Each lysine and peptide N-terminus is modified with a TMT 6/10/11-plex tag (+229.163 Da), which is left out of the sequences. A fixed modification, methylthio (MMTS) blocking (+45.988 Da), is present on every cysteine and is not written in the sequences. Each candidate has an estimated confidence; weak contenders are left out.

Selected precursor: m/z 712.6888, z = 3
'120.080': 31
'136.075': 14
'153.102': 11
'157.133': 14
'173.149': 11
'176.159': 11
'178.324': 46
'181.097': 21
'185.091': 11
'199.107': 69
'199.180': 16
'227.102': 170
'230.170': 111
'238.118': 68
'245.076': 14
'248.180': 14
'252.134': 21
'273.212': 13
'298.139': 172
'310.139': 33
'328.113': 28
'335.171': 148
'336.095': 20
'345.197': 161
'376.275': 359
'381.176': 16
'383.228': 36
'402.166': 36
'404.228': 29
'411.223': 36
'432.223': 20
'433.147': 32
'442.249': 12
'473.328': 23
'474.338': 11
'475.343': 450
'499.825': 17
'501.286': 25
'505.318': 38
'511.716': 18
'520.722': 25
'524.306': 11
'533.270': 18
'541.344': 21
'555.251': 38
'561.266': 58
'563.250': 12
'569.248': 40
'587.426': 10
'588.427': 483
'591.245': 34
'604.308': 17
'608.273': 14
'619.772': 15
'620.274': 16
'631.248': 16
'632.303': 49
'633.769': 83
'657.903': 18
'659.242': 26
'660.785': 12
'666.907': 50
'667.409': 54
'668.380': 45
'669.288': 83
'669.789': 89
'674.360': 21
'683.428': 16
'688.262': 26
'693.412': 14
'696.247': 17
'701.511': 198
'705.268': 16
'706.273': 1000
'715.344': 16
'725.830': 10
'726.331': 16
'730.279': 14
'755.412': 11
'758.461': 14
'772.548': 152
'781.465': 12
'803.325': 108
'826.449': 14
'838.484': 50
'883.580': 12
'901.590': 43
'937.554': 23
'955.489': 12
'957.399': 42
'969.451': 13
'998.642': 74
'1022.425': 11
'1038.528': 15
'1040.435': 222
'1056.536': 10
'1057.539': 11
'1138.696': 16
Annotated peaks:
199.107 → int. PE-CO
227.102 → int. PE
230.170 → whole tag
252.134 → int. PPG
298.139 → int. PEA
310.139 → int. DPP
336.095 → int. PGT[+79.9663]
345.197 → b1
376.275 → y1
411.223 → int. PEAI
433.147 → int. PPGT[+79.9663]
442.249 → b2
475.343 → y2
499.825 → y7^2+
524.306 → int. PEAII
541.344 → y8-H3PO4^2+
563.250 → a3
588.427 → y3
591.245 → b3
659.242 → int. PPGT[+79.9663]PE
666.907 → y11-H3PO4^2+
667.409 → y11-H3PO4^2+ isotope
688.262 → b4-H2O
701.511 → y4
706.273 → b4
772.548 → y5
803.325 → b5
883.580 → y6-H2O
901.590 → y6
957.399 → b7
998.642 → y7
1040.435 → b8-H3PO4
1138.696 → y9-H3PO4
Peptide candidates:
- DPCDPPGT[+79.9663]PEAIIVK	firm
Modified residues: phosphorylation on T8
Calculated mass: 2135.0450 Da
Order not fixed by the main ion series: P6-G7

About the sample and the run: Sampled organism(s): Mus musculus. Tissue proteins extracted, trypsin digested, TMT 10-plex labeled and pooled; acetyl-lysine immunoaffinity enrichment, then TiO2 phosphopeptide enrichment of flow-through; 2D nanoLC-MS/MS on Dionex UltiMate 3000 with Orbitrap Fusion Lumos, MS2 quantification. Cleaved with trypsin. Instrument: Orbitrap Fusion Lumos.